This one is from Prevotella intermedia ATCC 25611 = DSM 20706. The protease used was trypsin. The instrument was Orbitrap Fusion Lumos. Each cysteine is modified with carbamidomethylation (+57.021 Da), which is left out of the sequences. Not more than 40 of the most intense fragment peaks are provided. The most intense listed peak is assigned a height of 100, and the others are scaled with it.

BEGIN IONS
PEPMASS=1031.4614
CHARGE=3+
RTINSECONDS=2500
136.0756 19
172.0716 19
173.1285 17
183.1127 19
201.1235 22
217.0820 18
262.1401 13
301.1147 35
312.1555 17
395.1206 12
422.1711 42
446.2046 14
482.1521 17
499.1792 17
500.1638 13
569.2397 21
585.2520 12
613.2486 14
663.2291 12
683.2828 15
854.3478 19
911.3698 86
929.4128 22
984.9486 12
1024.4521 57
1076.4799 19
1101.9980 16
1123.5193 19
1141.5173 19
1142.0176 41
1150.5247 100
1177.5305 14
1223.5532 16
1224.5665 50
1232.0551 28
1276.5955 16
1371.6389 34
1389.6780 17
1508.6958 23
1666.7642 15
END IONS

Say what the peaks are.
y2 +DK (262.1401) | y3 +C (422.1711) | y4 +F (569.2397) | y5 +N (683.2828) | y7 +GN (854.3478) | y8 +G (911.3698) | y9 +L (1024.4521) | y10 +V (1123.5193) | y11 +T (1224.5665) | y12 +F (1371.6389) | y13 +H (1508.6958) | y15 +GT (1666.7642) | y18²⁺ +NTS (984.9486) | y20²⁺ +SF (1101.9980) | y21²⁺ +P (1150.5247) | y22²⁺ +Y (1232.0551) | b2 +IS (201.1235) | y21-H2O²⁺ (1141.5173) | y21-NH3²⁺ (1142.0176) | y22-NH3²⁺ (1223.5532) | b2-H2O (183.1127) | b3-H2O (312.1555) | b6-NH3 (613.2486) | a2 (173.1285) | internal NG (172.0716) | internal SE (217.0820) | internal ENG (301.1147) | internal PSFN (446.2046) | imm. Y (136.0756)

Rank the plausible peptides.
ISENGEYPSFNTSGTHFTVLGGNNFCDK
Match confidence: near certain, 99%
Alternatives: none in contention

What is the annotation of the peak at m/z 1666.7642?
The peak at m/z 1666.7642 is the ion y15, which here means the last 15 residues (GTHFTVLGGNNFCDK), charge 1+.